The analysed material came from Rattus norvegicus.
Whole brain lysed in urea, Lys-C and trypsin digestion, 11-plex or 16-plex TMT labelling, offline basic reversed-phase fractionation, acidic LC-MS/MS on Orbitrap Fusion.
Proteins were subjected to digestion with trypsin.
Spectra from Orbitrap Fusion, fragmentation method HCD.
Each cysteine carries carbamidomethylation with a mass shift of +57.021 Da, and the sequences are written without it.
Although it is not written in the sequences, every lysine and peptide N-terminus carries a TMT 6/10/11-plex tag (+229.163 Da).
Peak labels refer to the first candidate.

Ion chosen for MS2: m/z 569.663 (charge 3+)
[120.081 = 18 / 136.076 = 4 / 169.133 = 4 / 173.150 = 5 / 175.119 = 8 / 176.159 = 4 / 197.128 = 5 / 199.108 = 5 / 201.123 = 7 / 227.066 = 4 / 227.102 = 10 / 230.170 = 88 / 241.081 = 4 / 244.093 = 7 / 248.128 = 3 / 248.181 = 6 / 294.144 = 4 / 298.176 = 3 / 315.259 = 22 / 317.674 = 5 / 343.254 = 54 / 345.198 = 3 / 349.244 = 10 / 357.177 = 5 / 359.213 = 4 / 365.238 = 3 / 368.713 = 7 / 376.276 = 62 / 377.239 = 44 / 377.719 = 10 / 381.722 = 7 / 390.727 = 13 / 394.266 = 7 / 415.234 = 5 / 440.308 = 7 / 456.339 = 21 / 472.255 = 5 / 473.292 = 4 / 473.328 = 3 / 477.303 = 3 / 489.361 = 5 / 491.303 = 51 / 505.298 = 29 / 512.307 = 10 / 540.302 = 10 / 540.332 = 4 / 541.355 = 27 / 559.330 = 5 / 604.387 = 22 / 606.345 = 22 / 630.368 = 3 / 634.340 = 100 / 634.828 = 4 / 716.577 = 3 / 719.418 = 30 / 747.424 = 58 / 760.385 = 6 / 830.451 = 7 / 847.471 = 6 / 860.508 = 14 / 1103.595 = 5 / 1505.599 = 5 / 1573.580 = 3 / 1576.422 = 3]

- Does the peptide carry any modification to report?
  No.

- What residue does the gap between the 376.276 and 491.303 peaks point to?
  They sit 115.027 apart, and that matches aspartate (D) (residue mass 115.027).

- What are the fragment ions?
  376.276 (y1), 491.303 (y2), 604.387 (y3), 719.418 (y4), 847.471 (y5), 377.239 (b1), 505.298 (b2), 634.340 (b3), 747.424 (b4), 860.508 (b5), 1103.595 (b7), 473.292 (y2-H2O), 830.451 (y5-NH3), 415.234 (y5-H2O++), 349.244 (a1), 477.303 (a2), 606.345 (a3), 244.093 (int(QD)), 357.177 (int(LQD)), 120.081 (immonium F), 230.170 (whole tag)

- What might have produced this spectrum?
  FQELLQDLDK [99%]

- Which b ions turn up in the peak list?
  b1, b2, b3, b4, b5 and b7.